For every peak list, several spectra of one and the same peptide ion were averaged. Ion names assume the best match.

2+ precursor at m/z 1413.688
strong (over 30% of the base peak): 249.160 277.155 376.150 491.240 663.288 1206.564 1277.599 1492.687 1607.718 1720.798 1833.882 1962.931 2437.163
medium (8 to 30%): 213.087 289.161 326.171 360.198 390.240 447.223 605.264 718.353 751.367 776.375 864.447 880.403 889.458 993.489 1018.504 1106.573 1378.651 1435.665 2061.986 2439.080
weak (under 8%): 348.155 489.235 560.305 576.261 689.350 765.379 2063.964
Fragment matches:
  1492.69 y15
  1720.80 y17
  1607.72 y16
  277.16 b2
  376.15 PDY internal
  663.29 y6
  491.24 y4
  249.16 a2
  1962.93 y19
  1206.56 y11
  1833.88 y18
  1277.60 y12
  2437.16 y23
  776.38 y7
  993.49 b8
  889.46 y8
  213.09 PD internal
  2061.99 y20
  1435.67 y14
  1018.50 y9
  289.16 y2
  1378.65 y13
  1106.57 b9
  360.20 y3
  326.17 LPD internal
  864.45 b7
  390.24 b3
  489.24 LPDY internal
  765.38 b6
Match: YILPDYVEILDGGTAGMELLGDMANR (very strong, 99%)
PTMs: none | Theoretical neutral mass: 2825.3616 Da | Intensity explained: 89% | Bonds covered: 19 of 25 | From protein: Hydrogenase 2 maturation protease (hybD, P37182) | Residues the ladder does not order: Y1-I2, P4-Y6, G16-M17, G21-D22, N25-R26

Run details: Sample organism: Escherichia coli. Precursor fragmentation: HCD.